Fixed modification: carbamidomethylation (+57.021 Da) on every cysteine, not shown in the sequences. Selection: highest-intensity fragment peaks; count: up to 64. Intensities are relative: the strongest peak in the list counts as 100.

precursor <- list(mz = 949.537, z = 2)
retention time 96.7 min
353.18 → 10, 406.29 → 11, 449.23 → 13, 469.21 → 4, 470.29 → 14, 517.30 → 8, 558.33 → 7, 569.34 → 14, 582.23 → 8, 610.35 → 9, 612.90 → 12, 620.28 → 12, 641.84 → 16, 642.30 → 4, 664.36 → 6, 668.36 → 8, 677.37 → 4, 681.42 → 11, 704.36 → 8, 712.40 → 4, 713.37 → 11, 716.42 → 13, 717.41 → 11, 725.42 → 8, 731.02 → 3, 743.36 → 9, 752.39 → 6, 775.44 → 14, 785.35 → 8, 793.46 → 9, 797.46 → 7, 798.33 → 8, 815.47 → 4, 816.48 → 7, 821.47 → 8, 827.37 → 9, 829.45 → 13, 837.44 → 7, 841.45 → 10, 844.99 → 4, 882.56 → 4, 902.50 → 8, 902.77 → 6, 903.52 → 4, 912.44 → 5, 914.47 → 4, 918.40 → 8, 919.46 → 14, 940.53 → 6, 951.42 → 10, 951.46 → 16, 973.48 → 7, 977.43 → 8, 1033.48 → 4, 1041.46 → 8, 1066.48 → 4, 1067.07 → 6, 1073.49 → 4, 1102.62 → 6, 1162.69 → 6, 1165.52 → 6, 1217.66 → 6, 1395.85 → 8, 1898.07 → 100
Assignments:
681.42 → b7
716.42 → y6
797.46 → y7-H2O
815.47 → y7
902.50 → y8
940.53 → p-H2O++
1102.62 → y10
1217.66 → y11
Call: VGVAQILDSLSVPTFVPR (90%)
Modifications: none | Monoisotopic mass: 1897.0673 Da | Explained intensity: 10% | Cleavages seen: 5 of 17 | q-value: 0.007 | Neutral mass: 1897.059 Da

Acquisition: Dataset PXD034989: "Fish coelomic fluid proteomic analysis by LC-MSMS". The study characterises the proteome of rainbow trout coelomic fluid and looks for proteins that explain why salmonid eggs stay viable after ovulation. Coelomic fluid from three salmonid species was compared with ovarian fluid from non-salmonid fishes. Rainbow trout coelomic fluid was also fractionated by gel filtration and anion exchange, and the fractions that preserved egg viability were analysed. The peptides result from digestion with trypsin. Spectrometer: timsTOF Pro.